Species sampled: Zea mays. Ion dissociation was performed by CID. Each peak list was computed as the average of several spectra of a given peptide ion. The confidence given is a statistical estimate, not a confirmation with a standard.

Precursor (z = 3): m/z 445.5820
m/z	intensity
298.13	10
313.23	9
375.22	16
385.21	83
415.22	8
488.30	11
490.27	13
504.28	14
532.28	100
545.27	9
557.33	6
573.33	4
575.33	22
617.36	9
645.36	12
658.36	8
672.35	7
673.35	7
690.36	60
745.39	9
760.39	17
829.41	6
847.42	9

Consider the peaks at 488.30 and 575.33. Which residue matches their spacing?
Observed difference: 87.03. Matching residue: serine (S). Residue mass: 87.03.

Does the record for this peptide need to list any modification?
The answer is no.

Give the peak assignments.
  375.22 y3 +VEK
  488.30 y4 +L
  575.33 y5 +S
  690.36 y6 +D
  385.21 b3 +RID
  532.28 b4 +F
  645.36 b5 +L
  760.39 b6 +D
  847.42 b7 +S
  672.35 y6-H2O
  829.41 b7-H2O
  504.28 a4
  617.36 a5
  415.22 internal DSLV

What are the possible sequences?
RIDFLDSLVEK [99%]

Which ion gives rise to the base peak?
At m/z 532.28 the ion is b4, which denotes the first 4 residues (RIDF), charge 1+.